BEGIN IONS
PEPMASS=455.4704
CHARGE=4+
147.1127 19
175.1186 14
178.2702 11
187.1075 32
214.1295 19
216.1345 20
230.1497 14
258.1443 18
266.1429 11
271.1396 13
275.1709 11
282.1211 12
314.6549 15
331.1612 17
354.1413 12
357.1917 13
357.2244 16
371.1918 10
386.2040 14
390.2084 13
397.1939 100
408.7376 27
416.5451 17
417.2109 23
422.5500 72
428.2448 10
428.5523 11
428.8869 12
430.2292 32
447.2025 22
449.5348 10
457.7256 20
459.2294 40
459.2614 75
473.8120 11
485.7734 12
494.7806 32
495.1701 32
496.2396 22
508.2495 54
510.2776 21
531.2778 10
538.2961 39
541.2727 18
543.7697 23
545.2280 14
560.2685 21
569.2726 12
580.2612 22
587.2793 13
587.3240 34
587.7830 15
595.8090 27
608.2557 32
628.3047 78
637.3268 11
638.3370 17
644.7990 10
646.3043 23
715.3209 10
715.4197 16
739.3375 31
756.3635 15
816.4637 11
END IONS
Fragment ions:
  175.1186 y1
  216.1345 b2
  230.1497 int. TK
  266.1429 b5++
  314.6549 b6-H2O++
  331.1612 b3
  390.2084 y3
  408.7376 y7-H3PO4++
  430.2292 b4
  457.7256 y7++
  459.2294 y4-H3PO4
  459.2614 y8-H3PO4++
  494.7806 y9-H3PO4++
  508.2495 y8++
  531.2778 b5
  538.2961 y10-H3PO4++
  543.7697 y9++
  587.2793 y10++
  587.3240 y5-H3PO4
  587.7830 y10++ M+1
  595.8090 y11-H3PO4++
  644.7990 y11++
  646.3043 b6
  715.4197 y6-H3PO4
  816.4637 y7-H3PO4
Best match: SKDVTDSATTKKS(+79.97)NTR, likely; SKDVTDSATTKKSNT(+79.97)R, unlikely

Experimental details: Species listed for the study: Saccharomyces cerevisiae and Homo sapiens. Conditions of this sample: extract: phosphopeptides (Fe(III)-IMAC enrichment). MS instrument: Orbitrap Fusion Lumos.